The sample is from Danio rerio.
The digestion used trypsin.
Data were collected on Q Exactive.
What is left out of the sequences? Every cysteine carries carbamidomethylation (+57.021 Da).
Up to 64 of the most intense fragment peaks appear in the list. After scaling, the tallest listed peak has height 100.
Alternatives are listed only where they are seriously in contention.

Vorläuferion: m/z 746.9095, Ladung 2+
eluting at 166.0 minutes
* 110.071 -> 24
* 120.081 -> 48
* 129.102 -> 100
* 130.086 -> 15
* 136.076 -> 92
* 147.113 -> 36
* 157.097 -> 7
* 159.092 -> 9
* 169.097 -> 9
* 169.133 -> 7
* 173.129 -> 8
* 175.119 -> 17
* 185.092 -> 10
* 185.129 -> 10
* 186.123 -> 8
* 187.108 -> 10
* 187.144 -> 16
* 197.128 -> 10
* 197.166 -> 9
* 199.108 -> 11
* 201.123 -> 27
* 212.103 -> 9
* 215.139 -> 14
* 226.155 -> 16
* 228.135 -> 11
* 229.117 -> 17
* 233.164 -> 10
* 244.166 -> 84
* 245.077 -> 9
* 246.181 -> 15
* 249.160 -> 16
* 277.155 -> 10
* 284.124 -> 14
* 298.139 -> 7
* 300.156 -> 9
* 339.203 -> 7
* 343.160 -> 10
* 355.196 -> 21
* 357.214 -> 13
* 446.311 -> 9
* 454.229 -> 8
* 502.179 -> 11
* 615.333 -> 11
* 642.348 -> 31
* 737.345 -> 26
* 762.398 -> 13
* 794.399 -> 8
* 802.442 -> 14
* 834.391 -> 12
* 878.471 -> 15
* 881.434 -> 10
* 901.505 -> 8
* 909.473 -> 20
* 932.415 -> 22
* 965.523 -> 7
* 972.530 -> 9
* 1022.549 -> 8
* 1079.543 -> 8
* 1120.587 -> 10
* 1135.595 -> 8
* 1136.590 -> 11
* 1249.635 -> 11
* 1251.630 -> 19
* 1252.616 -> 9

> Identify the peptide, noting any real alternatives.
KLDNLFFIEEPK
P(correct): 0.99
Alternatives: -

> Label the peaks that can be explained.
147.113	y1
244.166	y2
615.333	y5
762.398	y6
909.473	y7
1022.549	y8
1136.590	y9
1251.630	y10
357.214	b3
878.471	b7
1120.587	b9
1249.635	b10
129.102	y1-H2O
130.086	y1-NH3
226.155	y2-H2O
355.196	y3-H2O
339.203	b3-H2O
454.229	b4-NH3
343.160	int(LDN)
120.081	immonium F

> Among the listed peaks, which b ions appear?
b3, b7, b9 and b10.

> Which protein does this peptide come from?
Titin isoform X1 (ttn.1, A0AC58GHJ4), residues 3594 to 3605.

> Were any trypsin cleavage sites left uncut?
Yes, 1; the enzyme did not cut after K1.

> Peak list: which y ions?
y1, y2, y5, y6, y7, y8, y9 and y10.